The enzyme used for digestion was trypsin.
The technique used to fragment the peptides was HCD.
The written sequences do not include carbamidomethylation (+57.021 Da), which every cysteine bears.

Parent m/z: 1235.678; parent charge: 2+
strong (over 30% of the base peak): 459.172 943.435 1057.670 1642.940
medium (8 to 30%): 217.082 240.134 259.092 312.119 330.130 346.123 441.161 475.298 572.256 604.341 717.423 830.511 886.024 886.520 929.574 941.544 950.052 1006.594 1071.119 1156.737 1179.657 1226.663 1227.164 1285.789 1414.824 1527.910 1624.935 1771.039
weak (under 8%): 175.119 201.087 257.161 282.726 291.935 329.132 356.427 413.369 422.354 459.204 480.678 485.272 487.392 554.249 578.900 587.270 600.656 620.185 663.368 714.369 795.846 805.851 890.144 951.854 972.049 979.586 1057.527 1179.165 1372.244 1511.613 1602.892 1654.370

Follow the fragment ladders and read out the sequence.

Charge 2+ and m/z 1235.678 put the neutral mass of the precursor at 2469.341 Da.

y ladder from the C-terminus, baseline water + proton = 19.018:
y1 175.119: +156.101 = R
y 475.298: +300.179 = an open gap
y 604.341: +129.043 = E
y 717.423: +113.082 = L/I
y 830.511: +113.088 = L/I
y 929.574: +99.063 = V
y 1057.670: +128.096 = K
y 1156.737: +99.067 = V
y 1285.789: +129.052 = E
y 1414.824: +129.035 = E
y 1527.910: +113.086 = L/I
y 1642.940: +115.030 = D
y 1771.039: +128.099 = K
Taking the last y ion from MH+ leaves 699.31 = an open gap

b series, read from the N-terminus, starting from a proton (1.007):
b2 201.087: +200.080 = maybe A + E; order not shown
b3 330.130: +129.043 = E
b4 459.172: +129.042 = E
b5 572.256: +113.084 = L/I
b 943.435: +371.179 = an open gap

The complement of y 1771.039 lies 128.06 from b 572.256: Q

From these steps alone: [200.080]EELQKDLEEVKVLLE[300.179]R. L stands for leucine or isoleucine, which have the same mass.

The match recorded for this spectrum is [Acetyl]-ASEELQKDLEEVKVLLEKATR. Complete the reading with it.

The gap of 200.080 is [Acetyl]-AS, calculated 200.080.
The gap of 300.179 is KAT, calculated 300.180.
Whole peptide: calculated 2469.333 Da, measured 2469.341.

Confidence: very strong, 99%
Marked peaks: y1+ 175.119, b2+ 201.087, internal SE 217.082, internal QK 257.161, internal EE 259.092, b3-H2O+ 312.119, b3+ 330.130, internal SEE 346.123, b4-H2O+ 441.161, b4+ 459.172, y4+ 475.298, internal LQKD 485.272, b5-H2O+ 554.249, b5+ 572.256, y5+ 604.341, y6+ 717.423, y7+ 830.511, y15++ 886.024, y8+ 929.574, y16-NH3++ 941.544, b8+ 943.435, y16++ 950.052, y17++ 1006.594, y9+ 1057.670, y18++ 1071.119, y10+ 1156.737, y20++ 1179.165, y20++ M+1 1179.657, precursor-H2O++ 1226.663, precursor-NH3++ 1227.164, y11+ 1285.789, y12+ 1414.824, y13+ 1527.910, y14-H2O+ 1624.935, y14+ 1642.940, y15+ 1771.039